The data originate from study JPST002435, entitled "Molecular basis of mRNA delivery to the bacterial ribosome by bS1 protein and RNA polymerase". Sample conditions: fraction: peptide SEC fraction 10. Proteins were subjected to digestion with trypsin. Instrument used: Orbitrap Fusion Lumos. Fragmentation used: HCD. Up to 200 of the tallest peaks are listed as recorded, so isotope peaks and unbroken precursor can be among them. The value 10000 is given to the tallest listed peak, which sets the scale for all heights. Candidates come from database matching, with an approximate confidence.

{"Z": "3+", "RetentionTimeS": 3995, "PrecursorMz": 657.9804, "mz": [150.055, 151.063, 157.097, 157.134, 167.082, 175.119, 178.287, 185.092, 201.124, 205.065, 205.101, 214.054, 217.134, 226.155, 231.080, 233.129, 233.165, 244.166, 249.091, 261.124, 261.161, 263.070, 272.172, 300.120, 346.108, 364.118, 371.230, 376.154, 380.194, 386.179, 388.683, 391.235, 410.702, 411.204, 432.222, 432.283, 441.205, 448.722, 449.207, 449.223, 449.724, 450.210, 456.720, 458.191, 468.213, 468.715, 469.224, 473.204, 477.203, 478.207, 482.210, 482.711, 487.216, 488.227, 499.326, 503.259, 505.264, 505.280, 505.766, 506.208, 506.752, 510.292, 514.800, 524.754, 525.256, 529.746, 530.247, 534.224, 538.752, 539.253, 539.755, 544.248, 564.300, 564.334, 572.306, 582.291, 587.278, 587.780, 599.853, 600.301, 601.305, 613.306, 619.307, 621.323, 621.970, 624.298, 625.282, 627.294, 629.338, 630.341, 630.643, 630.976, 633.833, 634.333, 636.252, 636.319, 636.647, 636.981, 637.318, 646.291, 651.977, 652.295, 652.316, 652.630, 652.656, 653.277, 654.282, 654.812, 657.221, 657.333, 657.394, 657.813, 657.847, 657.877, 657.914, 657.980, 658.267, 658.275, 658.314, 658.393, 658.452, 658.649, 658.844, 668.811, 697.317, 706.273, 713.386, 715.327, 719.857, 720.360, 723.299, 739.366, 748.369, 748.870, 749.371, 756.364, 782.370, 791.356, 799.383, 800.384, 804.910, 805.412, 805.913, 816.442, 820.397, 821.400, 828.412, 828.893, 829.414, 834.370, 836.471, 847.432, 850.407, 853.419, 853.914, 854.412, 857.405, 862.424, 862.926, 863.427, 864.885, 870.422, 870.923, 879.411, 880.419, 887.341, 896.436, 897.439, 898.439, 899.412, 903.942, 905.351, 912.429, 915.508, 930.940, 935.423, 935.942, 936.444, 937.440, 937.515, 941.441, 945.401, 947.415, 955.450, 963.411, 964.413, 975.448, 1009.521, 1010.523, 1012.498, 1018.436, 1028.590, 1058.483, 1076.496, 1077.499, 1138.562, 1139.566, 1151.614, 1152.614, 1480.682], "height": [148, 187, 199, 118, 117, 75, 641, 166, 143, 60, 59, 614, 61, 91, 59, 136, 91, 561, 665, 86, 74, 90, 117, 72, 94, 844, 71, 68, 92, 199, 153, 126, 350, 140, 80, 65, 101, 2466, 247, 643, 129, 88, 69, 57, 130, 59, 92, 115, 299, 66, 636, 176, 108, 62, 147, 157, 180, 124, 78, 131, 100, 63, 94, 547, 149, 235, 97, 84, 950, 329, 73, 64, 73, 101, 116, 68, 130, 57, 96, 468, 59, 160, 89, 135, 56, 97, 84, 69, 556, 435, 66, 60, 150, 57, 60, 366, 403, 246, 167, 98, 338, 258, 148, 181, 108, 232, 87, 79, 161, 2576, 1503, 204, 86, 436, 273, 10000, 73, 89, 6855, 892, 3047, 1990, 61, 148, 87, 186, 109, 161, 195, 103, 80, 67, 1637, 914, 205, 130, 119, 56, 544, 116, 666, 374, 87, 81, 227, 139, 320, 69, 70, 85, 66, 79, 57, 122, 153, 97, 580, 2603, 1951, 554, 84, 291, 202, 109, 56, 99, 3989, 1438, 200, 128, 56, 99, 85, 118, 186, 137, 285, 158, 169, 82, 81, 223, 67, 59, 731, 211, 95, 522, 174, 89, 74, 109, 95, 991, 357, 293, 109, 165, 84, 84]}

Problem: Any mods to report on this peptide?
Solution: Yes, the peptide has oxidation on M2.

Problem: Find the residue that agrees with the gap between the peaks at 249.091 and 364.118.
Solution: Gap 115.027: aspartate (D), residue mass 115.027.

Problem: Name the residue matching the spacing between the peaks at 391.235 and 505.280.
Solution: Delta = 114.045; match: asparagine (N) (residue mass 114.043).

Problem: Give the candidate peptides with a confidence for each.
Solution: TM[Oxidation]DIGGDKELPYMNFPK
Est. probability: 99%

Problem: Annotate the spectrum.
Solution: 244.166 -> y2, 391.235 -> y3, 505.280 -> y4, 636.319 -> y5, 799.383 -> y6, 896.436 -> y7, 448.722 -> y7(2+), 1009.521 -> y8, 505.264 -> y8(2+), 1138.562 -> y9, 633.833 -> y10(2+), 719.857 -> y12(2+), 748.369 -> y13(2+), 804.910 -> y14(2+), 862.424 -> y15(2+), 935.942 -> y16(2+), 624.298 -> y16(3+), 249.091 -> b2, 364.118 -> b3, 477.203 -> b4, 534.224 -> b5, 706.273 -> b7, 834.370 -> b8, 963.411 -> b9, 482.210 -> b9(2+), 1076.496 -> b10, 538.752 -> b10(2+), 587.278 -> b11(2+), 668.811 -> b12(2+), 791.356 -> b14(2+), 864.885 -> b15(2+), 226.155 -> y2-H2O, 879.411 -> y7-NH3, 739.366 -> y13-H2O(2+), 853.419 -> y15-H2O(2+), 853.914 -> y15-NH3(2+), 903.942 -> y16-CH4SO(2+), 185.092 -> b2-CH4SO, 231.080 -> b2-H2O, 300.120 -> b3-CH4SO, 346.108 -> b3-H2O, 899.412 -> b9-CH4SO, 945.401 -> b9-H2O, 473.204 -> b9-H2O(2+), 1012.498 -> b10-CH4SO, 1058.483 -> b10-H2O, 529.746 -> b10-H2O(2+), 449.207 -> a4, 636.647 -> precursor-CH4SO(3+), 651.977 -> precursor-H2O(3+), 657.980 -> precursor(3+), 233.129 -> int. PY-CO, 261.124 -> int. PY, 263.070 -> int. M[Oxidation]D, 371.230 -> int. KEL, 376.154 -> int. M[Oxidation]DI, 506.208 -> int. PYMN, 653.277 -> int. PYMNF, 449.223 -> y7(2+)+i, 449.724 -> y7(2+)+2i, 450.210 -> a4+i, 478.207 -> b4+i, 482.711 -> b9(2+)+i, 505.766 -> y8(2+)+i, 530.247 -> b10-H2O(2+)+i, 539.253 -> b10(2+)+i, 539.755 -> b10(2+)+2i, 587.780 -> b11(2+)+i, 634.333 -> y10(2+)+i, 636.981 -> precursor-CH4SO(3+)+i, 637.318 -> precursor-CH4SO(3+)+2i, 652.316 -> precursor-H2O(3+)+i, 652.656 -> precursor-H2O(3+)+2i, 654.282 -> int. PYMNF+i, 658.314 -> precursor(3+)+i, 658.649 -> precursor(3+)+2i, 720.360 -> y12(2+)+i, 748.870 -> y13(2+)+i, 749.371 -> y13(2+)+2i, 800.384 -> y6+i, 805.412 -> y14(2+)+i, 805.913 -> y14(2+)+2i, 854.412 -> y15-NH3(2+)+i, 862.926 -> y15(2+)+i, 863.427 -> y15(2+)+2i, 880.419 -> y7-NH3+i, 897.439 -> y7+i, 898.439 -> y7+2i, 936.444 -> y16(2+)+i, 964.413 -> b9+i, 1010.523 -> y8+i, 1077.499 -> b10+i, 1139.566 -> y9+i